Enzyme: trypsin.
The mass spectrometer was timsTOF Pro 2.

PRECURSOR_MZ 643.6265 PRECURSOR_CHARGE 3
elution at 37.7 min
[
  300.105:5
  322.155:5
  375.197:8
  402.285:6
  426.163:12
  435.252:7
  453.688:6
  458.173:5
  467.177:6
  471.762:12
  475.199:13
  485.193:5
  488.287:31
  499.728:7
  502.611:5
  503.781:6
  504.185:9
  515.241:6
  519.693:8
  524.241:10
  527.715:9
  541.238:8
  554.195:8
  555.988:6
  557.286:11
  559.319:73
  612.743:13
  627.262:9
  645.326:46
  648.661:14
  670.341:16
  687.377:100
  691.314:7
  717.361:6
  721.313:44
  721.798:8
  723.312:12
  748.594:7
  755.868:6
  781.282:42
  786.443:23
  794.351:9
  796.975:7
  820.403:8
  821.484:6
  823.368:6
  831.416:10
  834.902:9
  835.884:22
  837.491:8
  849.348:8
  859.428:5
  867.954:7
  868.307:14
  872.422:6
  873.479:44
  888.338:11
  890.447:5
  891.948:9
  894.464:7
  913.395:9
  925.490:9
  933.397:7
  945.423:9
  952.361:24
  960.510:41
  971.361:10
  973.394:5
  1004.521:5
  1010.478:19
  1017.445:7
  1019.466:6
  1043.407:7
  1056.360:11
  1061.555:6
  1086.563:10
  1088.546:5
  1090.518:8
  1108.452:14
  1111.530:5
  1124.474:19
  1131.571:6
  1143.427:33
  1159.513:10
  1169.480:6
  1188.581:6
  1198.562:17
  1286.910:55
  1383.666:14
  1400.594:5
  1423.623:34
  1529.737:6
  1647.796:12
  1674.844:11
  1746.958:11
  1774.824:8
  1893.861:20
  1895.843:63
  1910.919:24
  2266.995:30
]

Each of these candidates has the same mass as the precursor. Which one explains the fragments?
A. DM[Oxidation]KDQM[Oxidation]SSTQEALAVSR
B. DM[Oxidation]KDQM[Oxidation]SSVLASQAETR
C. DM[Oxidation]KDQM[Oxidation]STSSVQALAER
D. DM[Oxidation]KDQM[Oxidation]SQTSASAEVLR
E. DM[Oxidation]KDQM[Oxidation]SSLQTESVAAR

C

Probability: 0.99
Interpreted peaks: 687.38 y6, 559.32 y5, 873.48 y8, 781.28 b6, 960.51 y9, 1143.43 b10, 488.29 y4, 786.44 y7, 670.34 y6-NH3, 868.31 b7, 612.74 b11-H2O++, 375.20 y3, 519.69 b9-H2O++, 1061.56 y10, 1131.57 y11-NH3, 485.19 b8++